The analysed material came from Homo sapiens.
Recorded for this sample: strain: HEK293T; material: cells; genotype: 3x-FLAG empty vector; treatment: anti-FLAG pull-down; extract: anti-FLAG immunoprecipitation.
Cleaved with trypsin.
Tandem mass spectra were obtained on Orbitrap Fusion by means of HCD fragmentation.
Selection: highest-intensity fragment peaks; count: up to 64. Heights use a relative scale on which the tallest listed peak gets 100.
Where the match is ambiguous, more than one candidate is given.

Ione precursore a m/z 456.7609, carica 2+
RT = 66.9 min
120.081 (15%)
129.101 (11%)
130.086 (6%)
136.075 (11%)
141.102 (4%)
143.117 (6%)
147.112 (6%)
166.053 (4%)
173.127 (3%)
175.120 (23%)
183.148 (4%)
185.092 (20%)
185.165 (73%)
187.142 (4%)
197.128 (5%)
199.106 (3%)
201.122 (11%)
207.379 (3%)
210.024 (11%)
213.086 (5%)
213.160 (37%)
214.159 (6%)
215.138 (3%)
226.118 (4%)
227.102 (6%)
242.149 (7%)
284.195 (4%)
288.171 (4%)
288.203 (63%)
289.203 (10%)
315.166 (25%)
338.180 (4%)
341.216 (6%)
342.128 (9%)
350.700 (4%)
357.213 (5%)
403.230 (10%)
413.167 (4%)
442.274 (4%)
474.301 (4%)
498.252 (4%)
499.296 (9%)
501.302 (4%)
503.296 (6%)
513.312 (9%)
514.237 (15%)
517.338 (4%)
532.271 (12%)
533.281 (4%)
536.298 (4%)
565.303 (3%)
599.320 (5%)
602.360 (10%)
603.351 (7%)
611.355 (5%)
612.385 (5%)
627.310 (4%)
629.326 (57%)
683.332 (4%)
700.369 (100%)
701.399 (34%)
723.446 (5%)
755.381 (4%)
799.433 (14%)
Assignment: LVAPEDLR
Certainty: 99%
Modifications: none
Precursor error: -0.4 ppm
Explained intensity: 57%
Bond coverage: 7 of 7
From protein: Protein arginine N-methyltransferase 5 (PRMT5, O14744)
Location: 157-164
Neutral mass: 911.507 Da
Cleavage: one end was not made by the enzyme
Order not fixed by the main ion series: none
Fragment ions:
mz,ion
175.120,y1
185.165,a2
213.160,b2
227.102,int PE
284.195,b3
288.203,y2
315.166,y5++
342.128,int PED
403.230,y3
413.167,int APED
532.271,y4
629.326,y5
683.332,y6-NH3
700.369,y6
799.433,y7